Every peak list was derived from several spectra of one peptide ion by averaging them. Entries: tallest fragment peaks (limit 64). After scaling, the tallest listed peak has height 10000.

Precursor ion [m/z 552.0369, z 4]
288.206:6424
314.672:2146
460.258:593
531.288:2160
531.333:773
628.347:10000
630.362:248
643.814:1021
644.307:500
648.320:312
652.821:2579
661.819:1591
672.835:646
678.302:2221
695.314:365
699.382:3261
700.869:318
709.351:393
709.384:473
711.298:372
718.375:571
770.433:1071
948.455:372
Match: GRYEGDKATAATTLAAPAGDLR
Assignment confidence: fairly high, 90%
Could also be: none in contention
Mods: none
Formula: C93H153N29O33
Monoisotopic mass: 2204.1186 Da
Peak annotations: 288.206 = y2, 314.672 = y6^2+, 460.258 = y4, 531.288 = y5, 628.347 = y6, 652.821 = b13-18^2+, 661.819 = b13^2+, 678.302 = b6, 699.382 = y7, 709.351 = b14-18^2+, 718.375 = b14^2+, 770.433 = y8

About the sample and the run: The sample analysed here came from Zea mays. The method of fragmentation was CID.